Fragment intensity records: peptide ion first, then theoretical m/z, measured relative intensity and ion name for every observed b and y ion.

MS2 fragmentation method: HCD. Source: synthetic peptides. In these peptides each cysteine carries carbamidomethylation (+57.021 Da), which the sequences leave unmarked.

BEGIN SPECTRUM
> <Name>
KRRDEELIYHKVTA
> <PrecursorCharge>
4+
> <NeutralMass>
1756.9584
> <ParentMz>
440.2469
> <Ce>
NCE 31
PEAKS
191.103|14.0 "y2"
221.156|2.0 "b3(2+)"
240.134|1.0 "y6(3+)"
278.166|12.0 "y5(2+)"
278.669|24.0 "b4(2+)"
343.191|8.0 "b5(2+)"
359.698|10.0 "y6(2+)"
407.712|47.0 "b6(2+)"
416.240|2.0 "y7(2+)"
418.266|18.0 "y4"
447.574|7.0 "b10(3+)"
464.254|100.0 "b7(2+)"
490.272|72.0 "b11(3+)"
520.796|79.0 "b8(2+)"
523.295|52.0 "b12(3+)"
537.303|5.0 "y9(2+)"
555.325|27.0 "y5"
556.331|8.0 "b4"
556.978|19.0 "b13(3+)"
602.328|36.0 "b9(2+)"
670.857|19.0 "b10(2+)"
718.388|8.0 "y6"
734.905|3.0 "b11(2+)"
927.501|2.0 "b7"
1203.648|2.0 "b9"
END SPECTRUM

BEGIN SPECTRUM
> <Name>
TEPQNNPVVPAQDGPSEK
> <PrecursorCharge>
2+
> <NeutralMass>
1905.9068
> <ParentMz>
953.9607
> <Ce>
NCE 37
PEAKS
231.098|4.0 "b2"
276.155|3.0 "y2"
460.240|10.0 "y4"
517.262|46.0 "y5"
570.252|1.0 "b5"
632.289|16.0 "y6"
760.347|8.0 "y7"
831.384|6.0 "y8"
928.437|100.0 "y9"
1027.505|20.0 "y10"
1126.574|4.0 "y11"
1223.627|25.0 "y12"
1337.670|2.0 "y13"
1451.713|1.0 "y14"
END SPECTRUM

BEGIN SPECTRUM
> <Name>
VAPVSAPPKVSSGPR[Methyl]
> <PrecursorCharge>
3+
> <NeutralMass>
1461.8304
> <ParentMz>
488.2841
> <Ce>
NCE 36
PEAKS
171.113|8.0 "b2"
189.135|1.0 "y1"
268.166|1.0 "b3"
343.209|2.0 "y3"
372.722|3.0 "y7(2+)"
421.248|16.0 "y8(2+)"
424.255|1.0 "b9(2+)"
430.241|7.0 "y4"
469.775|100.0 "y9(2+)"
505.293|5.0 "y10(2+)"
517.273|27.0 "y5"
548.809|13.0 "y11(2+)"
589.332|1.0 "b13(2+)"
598.343|12.0 "y12(2+)"
616.341|22.0 "y6"
646.870|7.0 "y13(2+)"
744.436|7.0 "y7"
841.489|26.0 "y8"
938.542|24.0 "y9"
1009.579|2.0 "y10"
1096.611|8.0 "y11"
1195.679|1.0 "y12"
END SPECTRUM